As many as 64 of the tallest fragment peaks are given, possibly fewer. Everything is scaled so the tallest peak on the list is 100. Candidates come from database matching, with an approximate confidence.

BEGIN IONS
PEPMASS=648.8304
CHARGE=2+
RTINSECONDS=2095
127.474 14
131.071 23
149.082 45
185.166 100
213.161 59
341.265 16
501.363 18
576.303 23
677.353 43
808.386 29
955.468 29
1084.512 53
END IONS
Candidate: LVEFMTGKEDK (0.99)
Calculated monoisotopic mass: 1295.6431 Da; Share of listed intensity explained: 74%; Bond coverage: 5 of 10; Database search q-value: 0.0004; Measured neutral mass: 1295.646 Da; Order taken from the database: L1-V2, G7-K11
Fragment matches: 185.166 (a2+); 213.161 (b2+); 576.303 (y5+); 677.353 (y6+); 808.386 (y7+); 955.468 (y8+); 1084.512 (y9+)

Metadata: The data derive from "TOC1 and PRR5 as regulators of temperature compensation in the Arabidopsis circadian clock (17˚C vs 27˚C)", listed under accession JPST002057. Sample from Arabidopsis thaliana. Proteolytic enzyme: trypsin. The mass spectrometer used was Orbitrap Exploris 480, with HCD as the fragmentation method.